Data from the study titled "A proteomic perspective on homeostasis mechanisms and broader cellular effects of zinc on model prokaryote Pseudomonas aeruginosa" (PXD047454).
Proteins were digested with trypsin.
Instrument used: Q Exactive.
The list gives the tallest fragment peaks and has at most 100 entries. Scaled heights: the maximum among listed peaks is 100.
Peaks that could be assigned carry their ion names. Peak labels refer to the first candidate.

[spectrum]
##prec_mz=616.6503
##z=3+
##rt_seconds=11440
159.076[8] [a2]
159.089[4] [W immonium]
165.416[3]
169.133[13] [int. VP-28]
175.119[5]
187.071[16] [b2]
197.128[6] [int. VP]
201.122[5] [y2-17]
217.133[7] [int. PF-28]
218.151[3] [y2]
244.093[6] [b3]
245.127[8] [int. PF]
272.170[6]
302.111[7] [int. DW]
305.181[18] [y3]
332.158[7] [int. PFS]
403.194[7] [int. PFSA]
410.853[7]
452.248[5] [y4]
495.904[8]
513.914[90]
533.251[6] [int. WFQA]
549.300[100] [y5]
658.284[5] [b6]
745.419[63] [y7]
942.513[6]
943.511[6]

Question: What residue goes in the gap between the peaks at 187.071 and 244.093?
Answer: Measured gap 57.022 versus residue mass 57.021: a match to glycine (G).

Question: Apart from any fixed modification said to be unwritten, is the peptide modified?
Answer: No.

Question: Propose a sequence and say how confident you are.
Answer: GEGLDWFQAVPVPFSAK (confident, 99%)